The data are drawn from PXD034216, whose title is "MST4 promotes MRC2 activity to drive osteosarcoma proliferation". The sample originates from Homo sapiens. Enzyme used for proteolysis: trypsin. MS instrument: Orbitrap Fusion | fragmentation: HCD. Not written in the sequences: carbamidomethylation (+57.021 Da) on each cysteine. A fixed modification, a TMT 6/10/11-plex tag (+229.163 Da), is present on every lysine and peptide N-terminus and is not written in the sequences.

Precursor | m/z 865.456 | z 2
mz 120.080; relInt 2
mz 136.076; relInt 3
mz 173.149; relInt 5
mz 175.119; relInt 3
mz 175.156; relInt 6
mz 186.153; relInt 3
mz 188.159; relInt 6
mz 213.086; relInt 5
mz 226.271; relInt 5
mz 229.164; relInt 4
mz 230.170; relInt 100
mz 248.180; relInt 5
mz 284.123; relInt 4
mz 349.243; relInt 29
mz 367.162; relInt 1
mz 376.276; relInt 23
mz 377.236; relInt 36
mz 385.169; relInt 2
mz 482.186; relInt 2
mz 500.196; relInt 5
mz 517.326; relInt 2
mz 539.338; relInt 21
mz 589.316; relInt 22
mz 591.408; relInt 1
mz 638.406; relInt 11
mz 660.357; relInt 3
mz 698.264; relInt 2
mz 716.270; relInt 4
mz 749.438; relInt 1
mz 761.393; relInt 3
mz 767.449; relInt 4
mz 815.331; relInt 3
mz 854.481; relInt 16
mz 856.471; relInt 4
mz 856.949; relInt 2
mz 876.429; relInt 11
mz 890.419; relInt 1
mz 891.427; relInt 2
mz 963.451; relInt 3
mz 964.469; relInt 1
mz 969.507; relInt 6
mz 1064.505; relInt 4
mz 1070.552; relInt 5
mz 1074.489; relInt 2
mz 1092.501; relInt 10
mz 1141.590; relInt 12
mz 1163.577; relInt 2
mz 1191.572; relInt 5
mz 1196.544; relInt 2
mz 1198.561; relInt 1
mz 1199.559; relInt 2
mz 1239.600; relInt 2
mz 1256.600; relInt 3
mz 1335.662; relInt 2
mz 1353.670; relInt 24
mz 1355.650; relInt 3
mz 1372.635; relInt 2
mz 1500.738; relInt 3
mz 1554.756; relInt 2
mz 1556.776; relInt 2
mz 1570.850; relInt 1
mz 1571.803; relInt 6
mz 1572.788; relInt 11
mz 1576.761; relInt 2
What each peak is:
376.276,y(1)+ +K
539.338,y(2)+ +Y
638.406,y(3)+ +V
767.449,y(4)+ +E
854.481,y(5)+ +S
969.507,y(6)+ +D
1070.552,y(7)+ +T
1141.590,y(8)+ +A
1353.670,y(10)+ +PD
377.236,b(1)+ +F
589.316,b(3)+ +PD
660.357,b(4)+ +A
761.393,b(5)+ +T
876.429,b(6)+ +D
963.451,b(7)+ +S
1092.501,b(8)+ +E
1191.572,b(9)+ +V
749.438,y(4)-H2O+
1239.600,y(9)-NH3+
1335.662,y(10)-H2O+
1074.489,b(8)-H2O+
349.243,a(1)+
1064.505,a(8)+
1163.577,a(9)+
856.949,parent-NH3++
213.086,internal-PD
284.123,internal-PDA
385.169,internal-PDAT
500.196,internal-PDATD
120.080,immonium F
136.076,immonium Y
230.170,whole tag
Peptide matches:
1. FPDATDSEVYK | 99%
Mods: only the fixed ones | Theoretical neutral mass: 1728.8976 Da | Protein's organism: Homo sapiens | Order not fixed by the main ion series: P2-D3